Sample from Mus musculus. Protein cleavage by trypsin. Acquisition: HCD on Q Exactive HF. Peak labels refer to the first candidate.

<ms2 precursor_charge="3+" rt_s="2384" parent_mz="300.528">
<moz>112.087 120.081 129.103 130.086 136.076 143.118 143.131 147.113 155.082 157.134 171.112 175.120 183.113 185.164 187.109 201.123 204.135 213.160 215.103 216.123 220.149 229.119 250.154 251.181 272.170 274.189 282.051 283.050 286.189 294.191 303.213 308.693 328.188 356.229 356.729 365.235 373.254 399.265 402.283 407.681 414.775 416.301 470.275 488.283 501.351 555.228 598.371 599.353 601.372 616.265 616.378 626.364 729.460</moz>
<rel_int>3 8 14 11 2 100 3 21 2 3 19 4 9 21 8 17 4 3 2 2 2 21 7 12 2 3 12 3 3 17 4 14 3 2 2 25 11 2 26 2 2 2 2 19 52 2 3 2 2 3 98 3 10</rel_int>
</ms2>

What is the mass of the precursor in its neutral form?
A neutral mass of 898.562 Da follows from (m/z − 1.00728) × 3.

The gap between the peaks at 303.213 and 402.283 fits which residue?
A gap of 99.070 fits valine (V), residue mass 99.068.

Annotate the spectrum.
y1 +K 147.11
y2 +R 303.21
y3 +V 402.28
y4 +V 501.35
y4++ 251.18
y5 +D 616.38
y5++ 308.69
y6 +L 729.46
y6++ 365.24
y7++ +V 414.78
b2 +AV 171.11
y1-H2O 129.10
y1-NH3 130.09
y2-NH3 286.19
y5-H2O 598.37
y5-NH3 599.35
y6-H2O++ 356.23
a2 143.12
VL-CO internal 185.16
DV-CO internal 187.11
LD-CO internal 201.12
VL internal 213.16
DV internal 215.10
LD internal 229.12
VLD internal 328.19
DVVR internal 470.28
immonium R-NH3 112.09

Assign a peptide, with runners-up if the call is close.
AVLDVVRK (confident, 99%)

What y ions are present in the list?
y1, y2, y3, y4, y5, y6 and y7.

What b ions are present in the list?
b2.

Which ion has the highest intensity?
The annotation at m/z 143.118 is a2, which stands for the first 2 residues (AV), charge 1+, minus CO.

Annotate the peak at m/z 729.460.
Peak m/z 729.460 -> y6: the last 6 residues (LDVVRK), charge 1+.